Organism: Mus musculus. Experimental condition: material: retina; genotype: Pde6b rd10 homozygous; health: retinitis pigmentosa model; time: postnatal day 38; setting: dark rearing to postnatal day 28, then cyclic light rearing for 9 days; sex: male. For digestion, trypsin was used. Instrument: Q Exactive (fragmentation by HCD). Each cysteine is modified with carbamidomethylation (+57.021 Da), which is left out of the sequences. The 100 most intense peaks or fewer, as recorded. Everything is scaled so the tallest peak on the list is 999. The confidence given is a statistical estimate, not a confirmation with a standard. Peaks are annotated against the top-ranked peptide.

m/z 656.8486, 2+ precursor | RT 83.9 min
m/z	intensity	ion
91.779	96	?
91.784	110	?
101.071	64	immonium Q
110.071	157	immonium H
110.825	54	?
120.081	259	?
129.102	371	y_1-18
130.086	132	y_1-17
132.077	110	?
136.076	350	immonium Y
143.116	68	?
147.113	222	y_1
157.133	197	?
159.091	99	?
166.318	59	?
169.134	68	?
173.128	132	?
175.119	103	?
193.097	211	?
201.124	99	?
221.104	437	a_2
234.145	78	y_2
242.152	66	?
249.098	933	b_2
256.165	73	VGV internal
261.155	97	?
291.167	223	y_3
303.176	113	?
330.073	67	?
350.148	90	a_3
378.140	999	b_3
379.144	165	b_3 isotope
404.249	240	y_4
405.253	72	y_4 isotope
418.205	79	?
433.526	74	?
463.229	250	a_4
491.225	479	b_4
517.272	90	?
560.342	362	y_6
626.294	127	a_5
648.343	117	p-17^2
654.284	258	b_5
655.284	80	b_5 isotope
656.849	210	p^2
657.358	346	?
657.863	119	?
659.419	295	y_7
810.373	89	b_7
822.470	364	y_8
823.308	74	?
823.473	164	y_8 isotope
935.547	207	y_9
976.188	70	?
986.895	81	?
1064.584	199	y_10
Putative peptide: (-17.03)-QHELYVGVLGSK (confidence 99%)
Modified residues: cyclisation to pyroglutamate on the N-terminus
Chemical formula: C60H93N15O18
Theoretical neutral mass: 1311.6823 Da
Error: +0.3 ppm
Share of listed intensity explained: 73%
Bond coverage: 10 of 11
From protein: N(G),N(G)-dimethylarginine dimethylaminohydrolase 1 (Ddah1, Q9CWS0)
Protein's organism: Mus musculus
Measured neutral mass: 1311.683 Da
Order not shown by the fragments: Q1-H2